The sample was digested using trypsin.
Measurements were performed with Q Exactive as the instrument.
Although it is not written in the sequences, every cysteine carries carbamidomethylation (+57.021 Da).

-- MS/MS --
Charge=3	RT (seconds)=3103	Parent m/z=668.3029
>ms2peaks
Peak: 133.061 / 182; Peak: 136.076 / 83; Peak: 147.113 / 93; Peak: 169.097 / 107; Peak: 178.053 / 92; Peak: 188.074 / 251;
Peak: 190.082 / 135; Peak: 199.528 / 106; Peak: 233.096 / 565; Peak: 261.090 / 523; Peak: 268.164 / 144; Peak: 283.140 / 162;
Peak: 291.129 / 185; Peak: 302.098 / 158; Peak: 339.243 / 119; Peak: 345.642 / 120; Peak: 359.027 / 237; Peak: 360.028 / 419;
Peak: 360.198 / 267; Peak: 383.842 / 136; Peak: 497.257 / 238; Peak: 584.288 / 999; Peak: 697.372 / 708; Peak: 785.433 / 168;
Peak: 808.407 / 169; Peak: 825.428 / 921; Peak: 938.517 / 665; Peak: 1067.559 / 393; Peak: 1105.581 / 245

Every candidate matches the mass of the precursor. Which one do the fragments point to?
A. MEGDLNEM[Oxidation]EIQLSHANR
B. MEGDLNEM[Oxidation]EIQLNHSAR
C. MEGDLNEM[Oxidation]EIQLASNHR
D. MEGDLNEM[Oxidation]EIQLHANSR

Chosen: A (MEGDLNEM[Oxidation]EIQLSHANR). Matched b and y ions stand at 8 for A, 6 for B, 6 for C and 6 for D.

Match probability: 95%
Other candidates: M[Oxidation]EGDLNEMEIQLSHANR, probability 5%
Fragment assignments, assuming the first: {"233.096": "a2", "261.090": "b2", "302.098": "int(EGD)", "360.198": "y3", "497.257": "y4", "584.288": "y5", "697.372": "y6", "808.407": "y7-NH3", "825.428": "y7", "938.517": "y8", "1067.559": "y9"}